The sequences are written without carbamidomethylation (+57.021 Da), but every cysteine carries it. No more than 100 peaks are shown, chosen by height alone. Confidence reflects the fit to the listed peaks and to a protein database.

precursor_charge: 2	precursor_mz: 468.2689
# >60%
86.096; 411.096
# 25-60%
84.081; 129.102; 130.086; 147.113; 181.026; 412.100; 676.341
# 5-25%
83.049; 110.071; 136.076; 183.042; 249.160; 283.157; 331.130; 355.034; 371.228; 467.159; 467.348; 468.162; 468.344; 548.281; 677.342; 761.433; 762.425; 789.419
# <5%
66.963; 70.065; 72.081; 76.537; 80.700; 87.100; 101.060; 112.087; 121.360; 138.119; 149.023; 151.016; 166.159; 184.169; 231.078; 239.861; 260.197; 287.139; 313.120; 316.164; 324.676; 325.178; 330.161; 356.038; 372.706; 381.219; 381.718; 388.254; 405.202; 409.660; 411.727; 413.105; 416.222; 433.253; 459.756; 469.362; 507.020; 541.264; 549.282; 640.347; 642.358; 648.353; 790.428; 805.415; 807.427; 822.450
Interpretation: LYRDQLK - 0.95
Modified residues: none; Monoisotopic mass: 934.5236 Da; Precursor mass error: -0.4 ppm; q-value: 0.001; Residues whose order the peaks leave open: Y2-R3
Marked peaks: [(84.08, "Imm-K-NH3"), (86.10, "Imm-L/I"), (87.10, "Imm-L/I M+1"), (112.09, "Imm-R-NH3"), (129.10, "y_1-H2O"), (130.09, "y_1-NH3"), (136.08, "Imm-Y"), (147.11, "y_1"), (249.16, "a_2"), (260.20, "y_2"), (330.16, "b_5-NH3++"), (371.23, "y_3-NH3"), (388.25, "y_3"), (411.73, "y_6++"), (416.22, "b_3-NH3"), (433.25, "b_3"), (459.76, "precursor-NH3++"), (548.28, "b_4"), (549.28, "b_4 M+1"), (642.36, "y_5-NH3"), (676.34, "b_5"), (677.34, "b_5 M+1"), (761.43, "a_6"), (789.42, "b_6"), (790.43, "b_6 M+1"), (805.42, "y_6-NH3"), (822.45, "y_6")]

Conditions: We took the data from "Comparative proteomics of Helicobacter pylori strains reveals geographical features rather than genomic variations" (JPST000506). Conditions of this sample: organism: Helicobacter pylori. The proteins were cleaved with trypsin.